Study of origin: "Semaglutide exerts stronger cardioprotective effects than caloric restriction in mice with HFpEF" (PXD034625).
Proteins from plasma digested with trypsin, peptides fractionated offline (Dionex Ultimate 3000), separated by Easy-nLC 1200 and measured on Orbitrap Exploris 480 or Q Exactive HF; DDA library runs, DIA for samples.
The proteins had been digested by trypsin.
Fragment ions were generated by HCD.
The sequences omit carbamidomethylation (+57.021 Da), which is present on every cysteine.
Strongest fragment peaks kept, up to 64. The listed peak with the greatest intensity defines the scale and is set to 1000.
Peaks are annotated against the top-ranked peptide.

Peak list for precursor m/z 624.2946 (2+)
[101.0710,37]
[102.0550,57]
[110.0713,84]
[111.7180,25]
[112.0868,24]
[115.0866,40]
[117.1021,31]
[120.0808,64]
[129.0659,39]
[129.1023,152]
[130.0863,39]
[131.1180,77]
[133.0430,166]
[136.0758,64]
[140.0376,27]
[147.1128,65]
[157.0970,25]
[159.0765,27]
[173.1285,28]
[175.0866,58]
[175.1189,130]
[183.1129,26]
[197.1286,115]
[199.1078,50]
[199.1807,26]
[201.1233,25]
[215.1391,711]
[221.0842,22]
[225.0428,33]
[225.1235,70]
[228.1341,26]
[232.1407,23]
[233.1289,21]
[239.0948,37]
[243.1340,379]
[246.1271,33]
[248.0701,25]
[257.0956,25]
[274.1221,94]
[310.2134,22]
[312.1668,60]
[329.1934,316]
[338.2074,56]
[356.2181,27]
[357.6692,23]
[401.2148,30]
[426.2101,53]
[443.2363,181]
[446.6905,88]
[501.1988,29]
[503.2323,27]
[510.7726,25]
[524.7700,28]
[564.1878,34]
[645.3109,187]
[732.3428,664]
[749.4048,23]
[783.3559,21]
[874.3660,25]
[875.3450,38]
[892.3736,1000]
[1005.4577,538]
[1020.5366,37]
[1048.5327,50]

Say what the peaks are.
a1 = 102.0550 | imm(R-NH3) = 112.0868 | imm(C(cam)) = 133.0430 | y1 = 175.1189 | a2 = 215.1391 | b2-H2O = 225.1235 | y2 = 232.1407 | b2 = 243.1340 | IC-CO internal = 246.1271 | CS internal = 248.0701 | IC internal = 274.1221 | y3-NH3 = 312.1668 | y3 = 329.1934 | b3-H2O = 338.2074 | b3 = 356.2181 | y6-H2O^2 = 357.6692 | y4-NH3 = 426.2101 | y4 = 443.2363 | y7^2 = 446.6905 | y8^2 = 503.2323 | CSW[Oxidation]N internal = 564.1878 | y5 = 645.3109 | y6 = 732.3428 | y7-H2O = 874.3660 | y7-NH3 = 875.3450 | y7 = 892.3736 | y8 = 1005.4577

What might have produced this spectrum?
EIICSW[Oxidation]NPGR (prob. 0.90)

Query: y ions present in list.
y1, y2, y3, y4, y5, y6, y7 and y8.

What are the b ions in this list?
b2 and b3.

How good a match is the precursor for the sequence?
The m/z should be 624.2955 in theory, so the error is -1.4 ppm.

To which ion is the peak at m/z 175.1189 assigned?
Identity of m/z 175.1189: y1 - the last residue (R), charge 1+.